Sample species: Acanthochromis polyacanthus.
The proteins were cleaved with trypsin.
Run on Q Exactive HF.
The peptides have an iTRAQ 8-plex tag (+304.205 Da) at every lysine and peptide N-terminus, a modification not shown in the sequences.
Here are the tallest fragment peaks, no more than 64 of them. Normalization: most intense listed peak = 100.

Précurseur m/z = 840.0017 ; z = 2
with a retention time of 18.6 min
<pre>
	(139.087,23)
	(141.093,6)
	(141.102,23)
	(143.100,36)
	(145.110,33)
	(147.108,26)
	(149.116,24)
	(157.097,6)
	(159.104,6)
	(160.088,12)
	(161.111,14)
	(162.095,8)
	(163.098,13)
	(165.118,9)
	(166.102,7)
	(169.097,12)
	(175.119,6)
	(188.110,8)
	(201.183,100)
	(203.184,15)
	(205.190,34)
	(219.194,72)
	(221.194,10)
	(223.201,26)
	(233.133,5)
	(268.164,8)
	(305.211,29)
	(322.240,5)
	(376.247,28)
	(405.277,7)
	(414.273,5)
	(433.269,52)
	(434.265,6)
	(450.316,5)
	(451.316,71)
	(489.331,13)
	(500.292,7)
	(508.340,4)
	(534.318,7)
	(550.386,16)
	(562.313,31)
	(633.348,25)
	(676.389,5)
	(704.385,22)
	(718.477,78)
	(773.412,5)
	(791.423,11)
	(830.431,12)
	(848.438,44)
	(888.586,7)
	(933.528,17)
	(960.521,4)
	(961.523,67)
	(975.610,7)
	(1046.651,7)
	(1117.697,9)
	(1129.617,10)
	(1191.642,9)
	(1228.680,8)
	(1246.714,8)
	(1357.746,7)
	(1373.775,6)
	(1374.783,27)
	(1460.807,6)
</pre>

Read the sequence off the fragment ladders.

A neutral mass of 1677.989 Da follows from the precursor at m/z 840.0017 with charge 2+.

y series read C-terminus first; origin at water plus a proton (19.018):
y1 451.316: +432.298 = K(+304.21)
y2 550.386: +99.070 = V
y4 718.477: +168.091 = possibly A + P (order not shown)
y6 888.586: +170.109 = possibly A + V, or G + L/I (order not shown)
y7 975.610: +87.024 = S
y8 1046.651: +71.041 = A
y9 1117.697: +71.046 = A
MH+ minus the last y ion: 561.30 = possibly E + Q, after taking off the terminal +304.21 (order not shown)

From a start of one proton (1.007), the b ions read from the N-terminal end:
b1 433.269: +432.262 = Q with the terminal +304.21
b2 562.313: +129.044 = E
b3 633.348: +71.035 = A
b4 704.385: +71.037 = A
b5 791.423: +87.038 = S
b6 848.438: +57.015 = G
b7 961.523: +113.085 = L/I
b9 1129.617: +168.094 = possibly A + P (order not shown)
b10 1228.680: +99.063 = V
Whole peptide (MH+, less water) minus the last b ion: 432.31 = K(+304.21)

Sequence with mass gaps: QEAASGL[gap 168.094]VK. Mass does not tell L from I, so L stands for either.

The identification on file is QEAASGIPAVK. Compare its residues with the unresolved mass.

168.094 Da is PA, whose residues add up to 168.090.
Its calculated mass is 1677.987 Da, and the precursor gives 1677.989.

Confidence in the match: 0.99
Peak annotations: 141.102 (int(PA-28)), 169.097 (int(PA)), 268.164 (int(GIP)), 305.211 (cleaved tag), 405.277 (a1), 433.269 (b1), 451.316 (y1), 534.318 (a2), 550.386 (y2), 562.313 (b2), 633.348 (b3), 676.389 (a4), 704.385 (b4), 718.477 (y4), 773.412 (b5-18), 791.423 (b5), 830.431 (b6-18), 848.438 (b6), 888.586 (y6), 933.528 (a7), 961.523 (b7), 975.610 (y7), 1046.651 (y8), 1117.697 (y9), 1129.617 (b9), 1228.680 (b10), 1246.714 (y10)